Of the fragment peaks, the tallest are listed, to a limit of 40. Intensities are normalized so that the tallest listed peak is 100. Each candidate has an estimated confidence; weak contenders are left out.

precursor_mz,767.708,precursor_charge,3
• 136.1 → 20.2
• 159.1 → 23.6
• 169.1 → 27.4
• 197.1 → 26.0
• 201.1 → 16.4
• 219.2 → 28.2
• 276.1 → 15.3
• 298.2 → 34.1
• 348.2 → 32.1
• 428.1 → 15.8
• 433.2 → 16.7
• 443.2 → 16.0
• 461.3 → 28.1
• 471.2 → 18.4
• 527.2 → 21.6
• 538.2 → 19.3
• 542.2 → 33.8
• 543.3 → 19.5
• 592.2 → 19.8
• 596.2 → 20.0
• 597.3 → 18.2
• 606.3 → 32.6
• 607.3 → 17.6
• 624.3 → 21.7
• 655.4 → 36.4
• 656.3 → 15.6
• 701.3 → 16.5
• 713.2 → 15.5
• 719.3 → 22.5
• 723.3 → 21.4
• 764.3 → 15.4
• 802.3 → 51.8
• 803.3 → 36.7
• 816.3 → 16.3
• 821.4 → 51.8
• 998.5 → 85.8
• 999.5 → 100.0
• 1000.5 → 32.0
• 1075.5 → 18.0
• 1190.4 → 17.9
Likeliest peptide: FAEIQDEWNGIPVTYYVEK
Estimated probability: 0.99
Modifications: none
Intensity explained: 37%
Protein: Aminopeptidase N (Tery_0295, Q119P9)
Residues: 214-232
Organism: Trichodesmium erythraeum
Observed mass: 2300.102 Da
Annotated peaks:
• 136.1 → 20.2 (imm. Y)
• 159.1 → 23.6 (imm. W)
• 169.1 → 27.4 (?)
• 197.1 → 26.0 (?)
• 201.1 → 16.4 (b2-H2O)
• 219.2 → 28.2 (b2)
• 276.1 → 15.3 (y2)
• 298.2 → 34.1 (?)
• 348.2 → 32.1 (b3)
• 428.1 → 15.8 (?)
• 433.2 → 16.7 (?)
• 443.2 → 16.0 (b4-H2O)
• 461.3 → 28.1 (b4)
• 471.2 → 18.4 (?)
• 527.2 → 21.6 (?)
• 538.2 → 19.3 (y4)
• 542.2 → 33.8 (?)
• 543.3 → 19.5 (?)
• 592.2 → 19.8 (?)
• 596.2 → 20.0 (b10²⁺)
• 597.3 → 18.2 (?)
• 606.3 → 32.6 (?)
• 607.3 → 17.6 (?)
• 624.3 → 21.7 (?)
• 655.4 → 36.4 (?)
• 656.3 → 15.6 (?)
• 701.3 → 16.5 (y5)
• 713.2 → 15.5 (?)
• 719.3 → 22.5 (?)
• 723.3 → 21.4 (?)
• 764.3 → 15.4 (?)
• 802.3 → 51.8 (y6)
• 803.3 → 36.7 (?)
• 816.3 → 16.3 (b7-NH3)
• 821.4 → 51.8 (?)
• 998.5 → 85.8 (y8)
• 999.5 → 100.0 (?)
• 1000.5 → 32.0 (?)
• 1075.5 → 18.0 (?)
• 1190.4 → 17.9 (b10)

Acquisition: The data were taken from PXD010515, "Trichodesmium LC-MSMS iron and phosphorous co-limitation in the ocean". The sample under study is from Trichodesmium erythraeum IMS101. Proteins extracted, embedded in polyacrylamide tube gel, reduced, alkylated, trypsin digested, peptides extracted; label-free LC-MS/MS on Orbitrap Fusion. Sample details: strain: IMS101. The enzyme used for digestion was trypsin. Mass spectrometer: Orbitrap Fusion. Fragment m/z values are accurate only to about 0.5.